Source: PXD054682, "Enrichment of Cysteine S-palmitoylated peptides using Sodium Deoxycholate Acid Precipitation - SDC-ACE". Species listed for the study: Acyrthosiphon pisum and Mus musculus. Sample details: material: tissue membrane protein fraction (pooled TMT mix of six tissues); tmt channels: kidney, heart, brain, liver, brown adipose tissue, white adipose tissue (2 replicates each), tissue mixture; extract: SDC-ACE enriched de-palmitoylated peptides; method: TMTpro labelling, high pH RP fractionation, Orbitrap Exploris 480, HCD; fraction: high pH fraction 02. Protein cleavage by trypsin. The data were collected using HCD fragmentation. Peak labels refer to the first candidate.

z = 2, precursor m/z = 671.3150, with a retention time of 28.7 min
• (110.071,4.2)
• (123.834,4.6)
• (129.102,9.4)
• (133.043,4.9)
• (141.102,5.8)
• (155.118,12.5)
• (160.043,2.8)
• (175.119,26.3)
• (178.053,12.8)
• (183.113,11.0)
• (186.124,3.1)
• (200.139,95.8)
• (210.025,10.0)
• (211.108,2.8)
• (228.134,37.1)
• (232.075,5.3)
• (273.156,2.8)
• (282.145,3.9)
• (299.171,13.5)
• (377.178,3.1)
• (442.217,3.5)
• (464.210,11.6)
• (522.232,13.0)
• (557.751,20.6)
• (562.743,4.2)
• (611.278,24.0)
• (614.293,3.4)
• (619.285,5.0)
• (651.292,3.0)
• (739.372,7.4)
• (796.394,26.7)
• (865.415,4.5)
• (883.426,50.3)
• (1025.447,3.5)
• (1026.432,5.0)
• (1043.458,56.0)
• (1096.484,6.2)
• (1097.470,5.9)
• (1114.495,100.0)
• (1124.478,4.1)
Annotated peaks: imm(C(cam)) (133.043); y1 (175.119); int(GK) (186.124); a2 (200.139); b2-NH3 (211.108); b2 (228.134); int(AC(+57.02)) (232.075); int(SGK) (273.156); b3-NH3 (282.145); b3 (299.171); y3 (377.178); y8^2+ (442.217); y4 (464.210); y9^2+ (522.232); y10^2+ (557.751); y5 (611.278); y11^2+ (614.293); y6 (739.372); y7 (796.394); y8-H2O (865.415); y8 (883.426); y9-H2O (1025.447); y9-NH3 (1026.432); y9 (1043.458); y10-H2O (1096.484); y10-NH3 (1097.470); y10 (1114.495)
Putative IDs:
1. NIAC(+57.02)SGKFSSDR: 99%
Modifications: carbamidomethylation on C4; Molecular formula: C54H88N18O20S; Calculated monoisotopic mass: 1340.6143 Da; Precursor mass error: +0.9 ppm; Backbone bonds with an ion: 10 of 11; Source protein: Glycogen phosphorylase, brain form (Pygb, Q8CI94); Protein's organism: Mus musculus; Precursor neutral mass: 1340.615 Da